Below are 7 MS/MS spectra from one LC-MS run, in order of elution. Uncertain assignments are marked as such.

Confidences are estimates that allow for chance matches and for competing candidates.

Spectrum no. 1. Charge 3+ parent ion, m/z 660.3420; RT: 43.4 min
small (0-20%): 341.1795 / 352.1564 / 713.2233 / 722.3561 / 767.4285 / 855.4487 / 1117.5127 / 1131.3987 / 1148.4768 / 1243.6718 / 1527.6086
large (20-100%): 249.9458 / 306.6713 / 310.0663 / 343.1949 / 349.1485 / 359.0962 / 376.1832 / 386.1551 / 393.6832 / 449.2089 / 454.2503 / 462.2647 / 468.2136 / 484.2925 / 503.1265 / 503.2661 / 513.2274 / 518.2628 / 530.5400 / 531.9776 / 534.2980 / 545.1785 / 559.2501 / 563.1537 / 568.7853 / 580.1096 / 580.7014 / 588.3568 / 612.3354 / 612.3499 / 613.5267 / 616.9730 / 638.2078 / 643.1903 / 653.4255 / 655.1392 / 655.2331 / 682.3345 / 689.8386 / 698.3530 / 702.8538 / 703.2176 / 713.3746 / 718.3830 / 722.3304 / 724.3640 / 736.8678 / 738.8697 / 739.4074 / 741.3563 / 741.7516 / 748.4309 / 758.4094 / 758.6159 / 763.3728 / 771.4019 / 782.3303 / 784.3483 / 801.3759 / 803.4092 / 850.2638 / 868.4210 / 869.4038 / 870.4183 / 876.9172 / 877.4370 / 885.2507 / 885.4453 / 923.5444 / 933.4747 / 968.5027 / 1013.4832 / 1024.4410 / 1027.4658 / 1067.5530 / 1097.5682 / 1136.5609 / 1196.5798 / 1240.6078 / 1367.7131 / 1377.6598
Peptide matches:
1) LLFEVHNIENASPAT[-18.0106]VSR 15%
2) LLFEVHNIENASPATVS[-18.0106]R 10%
Observed mass: 1978.004 Da
Assignments, assuming the first: y7-NH3 (682.3345) | y6²⁺ (306.6713) | y10 (1013.4832) | y14²⁺ (738.8697) | b15-NH3²⁺ (801.3759) | b13-NH3²⁺ (724.3640) | y15²⁺ (803.4092) | y16²⁺ (876.9172) | y16-NH3²⁺ (868.4210) | y17²⁺ (933.4747) | b6 (739.4074) | y12 (1240.6078) | y13 (1377.6598) | y6 (612.3499) | b12 (1367.7131) | y7-H2O²⁺ (341.1795)

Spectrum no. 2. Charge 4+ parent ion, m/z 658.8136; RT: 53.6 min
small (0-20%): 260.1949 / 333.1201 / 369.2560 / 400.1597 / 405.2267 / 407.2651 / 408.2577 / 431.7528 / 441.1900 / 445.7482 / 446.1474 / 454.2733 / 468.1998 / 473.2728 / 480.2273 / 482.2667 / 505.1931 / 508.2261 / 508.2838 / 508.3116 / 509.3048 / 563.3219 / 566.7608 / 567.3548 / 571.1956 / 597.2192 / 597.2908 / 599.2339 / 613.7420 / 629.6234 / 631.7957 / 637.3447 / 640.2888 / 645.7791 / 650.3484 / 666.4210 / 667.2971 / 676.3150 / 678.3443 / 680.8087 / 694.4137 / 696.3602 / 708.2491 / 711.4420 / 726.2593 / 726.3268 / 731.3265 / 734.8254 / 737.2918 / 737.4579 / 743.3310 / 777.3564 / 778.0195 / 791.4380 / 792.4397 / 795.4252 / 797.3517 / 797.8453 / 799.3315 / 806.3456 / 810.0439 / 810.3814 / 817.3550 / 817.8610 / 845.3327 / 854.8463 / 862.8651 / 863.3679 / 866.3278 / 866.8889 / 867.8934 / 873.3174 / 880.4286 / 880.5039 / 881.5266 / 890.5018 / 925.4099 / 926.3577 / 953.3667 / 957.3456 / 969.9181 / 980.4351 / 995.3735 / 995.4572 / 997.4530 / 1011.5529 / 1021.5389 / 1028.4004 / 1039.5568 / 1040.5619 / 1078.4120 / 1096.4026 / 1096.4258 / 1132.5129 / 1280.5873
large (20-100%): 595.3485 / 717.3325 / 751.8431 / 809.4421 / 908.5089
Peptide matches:
1) LVRPEVDVMC[+57.0215]T[-18.0106]AFHDNEETFLK 85%
Precursor error: -7.9 ppm
Matched intensity: 57%
Cleavages seen: 15 of 21
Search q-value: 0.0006
Observed mass: 2631.225 Da
Assignments: b7 (809.4421) | b5 (595.3485) | b8 (908.5089) | y12²⁺ (717.3325) | b6 (694.4137) | y8 (995.4572) | a5 (567.3548) | y9²⁺ (566.7608) | a6 (666.4210) | y9 (1132.5129) | y7 (880.4286) | y4 (508.3116) | y10²⁺ (640.2888) | y13²⁺ (797.3517) | b15-H2O²⁺ (867.8934) | b8-H2O (890.5018) | b3 (369.2560) | b7²⁺ (405.2267) | b7-H2O (791.4380) | b14-H2O²⁺ (810.3814) | int. VRPE (482.2667) | y2 (260.1949) | b9-H2O (1021.5389) | b9 isotope (1040.5619) | b9 (1039.5568) | int. MC[+57.0215]T[-18.0106]A (446.1474) | y3 (407.2651) | y14²⁺ (862.8651) | b8-H2O²⁺ (445.7482) | int. FHD (400.1597) | b16-NH3²⁺ (925.4099) | a9 (1011.5529) | int. PEVD (441.1900) | y5 (637.3447) | y16²⁺ (969.9181) | y11-NH3²⁺ (667.2971)

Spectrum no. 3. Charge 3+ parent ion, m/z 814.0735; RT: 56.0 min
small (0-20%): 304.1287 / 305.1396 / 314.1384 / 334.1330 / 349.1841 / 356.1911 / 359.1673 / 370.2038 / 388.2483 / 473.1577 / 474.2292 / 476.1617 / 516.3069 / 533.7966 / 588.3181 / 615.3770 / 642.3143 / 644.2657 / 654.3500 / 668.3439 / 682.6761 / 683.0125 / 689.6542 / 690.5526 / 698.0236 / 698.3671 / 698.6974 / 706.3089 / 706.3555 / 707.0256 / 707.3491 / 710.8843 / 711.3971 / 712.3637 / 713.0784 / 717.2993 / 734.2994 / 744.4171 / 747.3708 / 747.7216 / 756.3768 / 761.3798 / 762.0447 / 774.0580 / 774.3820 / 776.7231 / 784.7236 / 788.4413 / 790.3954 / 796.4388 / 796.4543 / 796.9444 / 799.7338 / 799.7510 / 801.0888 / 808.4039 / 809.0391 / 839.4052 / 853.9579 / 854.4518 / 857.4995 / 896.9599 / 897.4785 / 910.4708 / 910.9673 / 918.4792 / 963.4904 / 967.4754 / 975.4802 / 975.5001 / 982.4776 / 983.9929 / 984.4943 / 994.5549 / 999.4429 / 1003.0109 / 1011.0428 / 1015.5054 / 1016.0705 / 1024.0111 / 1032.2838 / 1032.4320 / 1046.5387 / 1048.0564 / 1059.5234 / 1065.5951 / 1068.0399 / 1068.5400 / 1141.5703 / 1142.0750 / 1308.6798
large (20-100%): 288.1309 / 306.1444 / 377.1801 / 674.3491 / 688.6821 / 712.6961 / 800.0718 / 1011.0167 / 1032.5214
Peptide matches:
1) ASFAPMEDK[+43.0058]LNQAHLEVQQLK 90%
Precursor error: -9.4 ppm
Matched intensity: 55%
Cleavages seen: 17 of 20
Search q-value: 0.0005
Observed mass: 2439.199 Da
Assignments: y17²⁺ (1032.5214) | b4 (377.1801) | b3-H2O (288.1309) | y18³⁺ isotope (712.6961) | b3 (306.1444) | y17-NH3²⁺ (1024.0111) | y18²⁺ isotope (1068.5400) | y18³⁺ (712.3637) | a4 (349.1841) | y15²⁺ (918.4792) | y18²⁺ (1068.0399) | y6 (744.4171) | y16²⁺ (983.9929) | y13²⁺ isotope (796.9444) | y11²⁺ (654.3500) | y13²⁺ (796.4388) | y19³⁺ (761.3798) | y5 (615.3770) | p-NH3³⁺ (808.4039) | b4-H2O (359.1673) | y14²⁺ (853.9579) | y8 (994.5549) | y9 (1065.5951) | b5 (474.2292) | y4 (516.3069) | y12²⁺ (710.8843) | y3 (388.2483) | int. PMEDK[+43.0058] (644.2657) | y16-NH3²⁺ (975.4802) | int. QQL (370.2038) | y10-H2O²⁺ (588.3181) | y20³⁺ (790.3954) | y7 (857.4995) | y19²⁺ (1141.5703) | int. LNQ (356.1911) | y18-NH3²⁺ (1059.5234)

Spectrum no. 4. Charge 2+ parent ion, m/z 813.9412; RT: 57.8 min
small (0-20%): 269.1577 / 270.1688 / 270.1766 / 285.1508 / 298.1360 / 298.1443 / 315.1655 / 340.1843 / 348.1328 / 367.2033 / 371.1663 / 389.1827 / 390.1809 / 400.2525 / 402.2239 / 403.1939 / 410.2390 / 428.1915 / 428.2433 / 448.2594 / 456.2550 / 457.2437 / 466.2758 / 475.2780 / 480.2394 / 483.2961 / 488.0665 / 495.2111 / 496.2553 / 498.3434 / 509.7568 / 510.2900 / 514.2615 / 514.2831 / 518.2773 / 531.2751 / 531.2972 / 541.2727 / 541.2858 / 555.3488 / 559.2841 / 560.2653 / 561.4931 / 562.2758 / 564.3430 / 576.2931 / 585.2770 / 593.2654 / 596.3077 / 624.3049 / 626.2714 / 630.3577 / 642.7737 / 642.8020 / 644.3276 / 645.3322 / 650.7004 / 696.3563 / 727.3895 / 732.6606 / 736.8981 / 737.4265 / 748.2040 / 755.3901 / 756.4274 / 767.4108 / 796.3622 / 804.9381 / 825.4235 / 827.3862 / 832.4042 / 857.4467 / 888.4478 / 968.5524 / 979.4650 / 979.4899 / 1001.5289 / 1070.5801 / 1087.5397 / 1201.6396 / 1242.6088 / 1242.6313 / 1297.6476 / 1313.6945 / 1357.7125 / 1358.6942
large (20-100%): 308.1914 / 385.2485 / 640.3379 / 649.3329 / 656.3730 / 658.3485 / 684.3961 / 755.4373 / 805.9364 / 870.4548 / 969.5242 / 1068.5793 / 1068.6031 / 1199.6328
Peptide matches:
1) GVIGTMVVN[+0.9840]AEGIPIR 99%
Precursor error: -8.1 ppm
Matched intensity: 42%
Cleavages seen: 10 of 15
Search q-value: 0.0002
Observed mass: 1625.868 Da
Assignments: y9 (969.5242) | y8 (870.4548) | y3 (385.2485) | b7 (658.3485) | y11 (1199.6328) | y10 (1068.6031) | y6 (684.3961) | b7-H2O (640.3379) | y7 (755.4373) | b5-H2O (410.2390) | a7 (630.3577) | y5 (555.3488) | int. GTMV (389.1827) | b5 (428.2433) | y7-H2O (737.4265) | b6 (559.2841) | b3 (270.1766) | y14-NH3²⁺ (727.3895) | y4 (498.3434) | int. IGTM (403.1939) | b6-H2O (541.2858) | p-H2O²⁺ (804.9381) | a5 (400.2525) | b13 (1242.6313) | y13 (1357.7125)

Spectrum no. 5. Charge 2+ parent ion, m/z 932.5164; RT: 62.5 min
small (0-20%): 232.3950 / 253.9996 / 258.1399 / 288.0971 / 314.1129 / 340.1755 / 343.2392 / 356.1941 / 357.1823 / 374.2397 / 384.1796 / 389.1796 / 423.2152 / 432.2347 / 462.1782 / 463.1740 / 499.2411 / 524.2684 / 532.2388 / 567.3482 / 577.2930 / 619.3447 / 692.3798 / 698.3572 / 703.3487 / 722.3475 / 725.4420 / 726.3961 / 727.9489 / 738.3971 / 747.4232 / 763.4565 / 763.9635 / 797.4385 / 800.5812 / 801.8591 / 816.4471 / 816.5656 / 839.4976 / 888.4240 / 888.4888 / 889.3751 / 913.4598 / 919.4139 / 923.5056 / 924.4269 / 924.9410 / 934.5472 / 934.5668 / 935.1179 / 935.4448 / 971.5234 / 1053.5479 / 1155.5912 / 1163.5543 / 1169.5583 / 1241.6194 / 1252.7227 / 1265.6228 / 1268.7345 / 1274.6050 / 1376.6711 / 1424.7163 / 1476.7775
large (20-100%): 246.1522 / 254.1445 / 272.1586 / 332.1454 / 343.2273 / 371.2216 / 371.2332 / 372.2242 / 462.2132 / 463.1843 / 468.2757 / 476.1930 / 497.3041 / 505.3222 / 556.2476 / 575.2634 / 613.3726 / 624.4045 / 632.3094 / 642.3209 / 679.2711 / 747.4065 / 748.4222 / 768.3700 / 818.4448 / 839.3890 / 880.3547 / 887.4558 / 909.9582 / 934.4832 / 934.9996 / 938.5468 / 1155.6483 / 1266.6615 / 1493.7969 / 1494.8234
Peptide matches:
1) ISAVPELTDVNTGKPIPL 60%
Observed mass: 1863.018 Da
Assignments: y14²⁺ (747.4065) | b4 (371.2332) | b3 (272.1586) | b16²⁺ (818.4448) | y9 (938.5468) | b3-H2O (254.1445) | y14 (1493.7969) | y6 (624.4045) | b5 (468.2757) | b7-H2O (692.3798) | y14-H2O²⁺ (738.3971) | p-H2O²⁺ (923.5056) | y7 (725.4420) | y8 (839.4976) | y14-NH3 (1476.7775)

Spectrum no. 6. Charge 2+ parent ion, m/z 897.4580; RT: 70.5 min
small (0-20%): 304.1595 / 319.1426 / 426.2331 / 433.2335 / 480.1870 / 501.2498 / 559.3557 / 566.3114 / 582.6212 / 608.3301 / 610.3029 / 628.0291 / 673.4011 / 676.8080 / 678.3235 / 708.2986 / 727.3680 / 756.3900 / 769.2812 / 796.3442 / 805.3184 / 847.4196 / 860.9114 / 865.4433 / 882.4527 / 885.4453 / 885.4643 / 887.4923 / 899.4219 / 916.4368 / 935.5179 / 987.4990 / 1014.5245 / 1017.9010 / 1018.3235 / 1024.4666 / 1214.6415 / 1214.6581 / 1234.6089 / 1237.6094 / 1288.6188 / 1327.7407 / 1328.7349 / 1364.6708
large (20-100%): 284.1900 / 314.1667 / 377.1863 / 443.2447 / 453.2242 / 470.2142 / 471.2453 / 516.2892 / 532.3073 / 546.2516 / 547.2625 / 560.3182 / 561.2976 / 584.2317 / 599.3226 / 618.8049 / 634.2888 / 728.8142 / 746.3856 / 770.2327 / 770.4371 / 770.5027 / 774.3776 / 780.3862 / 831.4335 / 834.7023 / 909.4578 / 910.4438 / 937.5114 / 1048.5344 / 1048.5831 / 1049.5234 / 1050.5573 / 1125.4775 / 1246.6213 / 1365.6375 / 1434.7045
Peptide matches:
1) VFIAEWYDPNASLLR 99%
Precursor error: -7.5 ppm
Matched intensity: 23%
Cleavages seen: 7 of 14
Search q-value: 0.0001
Observed mass: 1792.901 Da
Assignments: y7 (770.4371) | b6 (746.3856) | y12 (1434.7045) | y9 (1048.5344) | b7 (909.4578) | y8²⁺ (443.2447) | b5 (560.3182) | b11-H2O (1288.6188) | y5 (559.3557) | y8 (885.4643) | b8 (1024.4666) | y6 (673.4011) | y10 (1234.6089)

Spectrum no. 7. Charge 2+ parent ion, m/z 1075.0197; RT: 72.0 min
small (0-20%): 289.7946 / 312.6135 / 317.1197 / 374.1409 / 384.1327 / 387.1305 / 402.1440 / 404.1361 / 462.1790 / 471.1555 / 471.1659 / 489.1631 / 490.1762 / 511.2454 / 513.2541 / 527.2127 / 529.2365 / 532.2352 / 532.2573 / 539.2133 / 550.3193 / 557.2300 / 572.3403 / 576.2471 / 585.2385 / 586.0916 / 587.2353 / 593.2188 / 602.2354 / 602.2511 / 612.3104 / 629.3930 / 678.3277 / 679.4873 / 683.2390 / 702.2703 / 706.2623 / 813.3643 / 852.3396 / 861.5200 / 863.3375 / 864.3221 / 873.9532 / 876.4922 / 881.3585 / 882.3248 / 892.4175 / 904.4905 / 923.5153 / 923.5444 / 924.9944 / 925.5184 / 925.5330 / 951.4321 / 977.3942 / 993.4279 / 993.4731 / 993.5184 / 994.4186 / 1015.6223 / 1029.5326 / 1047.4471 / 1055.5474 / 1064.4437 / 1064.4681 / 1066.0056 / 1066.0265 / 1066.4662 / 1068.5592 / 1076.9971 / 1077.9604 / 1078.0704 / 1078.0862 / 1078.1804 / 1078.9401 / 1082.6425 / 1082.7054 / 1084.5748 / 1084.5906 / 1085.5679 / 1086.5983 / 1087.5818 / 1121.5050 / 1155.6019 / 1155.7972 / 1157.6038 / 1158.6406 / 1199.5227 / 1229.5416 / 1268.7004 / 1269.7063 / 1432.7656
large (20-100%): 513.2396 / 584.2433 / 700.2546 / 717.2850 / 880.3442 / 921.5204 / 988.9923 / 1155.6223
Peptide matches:
1) [+43.0058]-MNNSLDYLAYPVIVSNHR 30%
Observed mass: 2148.025 Da
Assignments: y8 (921.5204) | b6-H2O (700.2546) | y10 (1155.6223) | y15²⁺ (873.9532) | y4 (513.2541) | b7-NH3 (864.3221) | b7-H2O (863.3375) | b5-H2O (585.2385) | y8-NH3 (904.4905) | b8 (994.4186) | p-H2O²⁺ (1066.0265) | b4 (490.1762) | y5 (612.3104) | y9 (1084.5906) | b8-NH3 (977.3942) | b7 (881.3585) | b9-H2O (1047.4471) | y11 (1268.7004)

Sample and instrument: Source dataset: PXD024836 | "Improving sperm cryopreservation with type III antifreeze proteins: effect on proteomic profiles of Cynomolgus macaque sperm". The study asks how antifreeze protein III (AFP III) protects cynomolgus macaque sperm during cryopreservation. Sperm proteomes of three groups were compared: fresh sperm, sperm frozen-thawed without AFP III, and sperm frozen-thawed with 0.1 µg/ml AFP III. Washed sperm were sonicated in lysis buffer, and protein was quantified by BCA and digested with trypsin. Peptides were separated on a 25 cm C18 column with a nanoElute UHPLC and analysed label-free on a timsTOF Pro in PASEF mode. Experimental condition: organism: Macaca fascicularis; material: sperm. The enzyme used for digestion was trypsin. The instrument in this experiment was timsTOF Pro.